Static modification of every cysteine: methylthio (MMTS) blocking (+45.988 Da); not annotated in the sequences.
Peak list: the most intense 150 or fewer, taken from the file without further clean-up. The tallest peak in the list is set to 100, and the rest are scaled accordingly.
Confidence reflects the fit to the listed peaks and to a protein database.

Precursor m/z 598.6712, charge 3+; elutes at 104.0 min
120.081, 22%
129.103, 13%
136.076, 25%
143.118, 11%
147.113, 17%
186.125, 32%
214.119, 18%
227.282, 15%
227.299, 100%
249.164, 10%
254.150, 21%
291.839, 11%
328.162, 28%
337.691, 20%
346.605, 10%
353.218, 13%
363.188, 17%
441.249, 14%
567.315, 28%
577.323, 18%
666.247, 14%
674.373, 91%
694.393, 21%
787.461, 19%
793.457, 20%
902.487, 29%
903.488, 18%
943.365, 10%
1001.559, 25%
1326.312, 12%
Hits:
#1 NVNLPGVVVDLPTLTDK [0.99]
Modifications: none
Mass error: -0.9 ppm
Matched intensity: 66%
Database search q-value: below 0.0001
Measured neutral mass: 1792.992 Da
Stretches of unproven order: N1-V2, P5-V7, T13-L14, T15-D16
What each peak is:
mz,ion
129.103,y1-H2O
147.113,y1
186.125,a2
214.119,b2
254.150,internal PGV
328.162,b3
337.691,y6++
353.218,internal PGVV
363.188,y3
441.249,b4
567.315,internal PGVVVD
577.323,y5
674.373,y6
694.393,b7
787.461,y7
793.457,b8
902.487,y8
903.488,y8 M+1
1001.559,y9

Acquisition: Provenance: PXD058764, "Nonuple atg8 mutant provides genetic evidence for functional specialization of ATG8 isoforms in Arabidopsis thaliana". The biological material was derived from Arabidopsis thaliana. Seedlings in ½ MS or nitrogen-free ½ MS overnight, 50 µM biotin 1 h; streptavidin pull-down, on-bead trypsin digestion; nanoLC C18 120 min gradient, Orbitrap Exploris 480 DDA with FAIMS (CV −45/−60/−75 V). Experimental condition: strain: Col-0; material: seedlings, 7-day-old; extract: streptavidin pull-down of biotinylated proteins, on-bead trypsin digest. Digest: trypsin. Which instrument and fragmentation? Orbitrap Exploris 480 and HCD.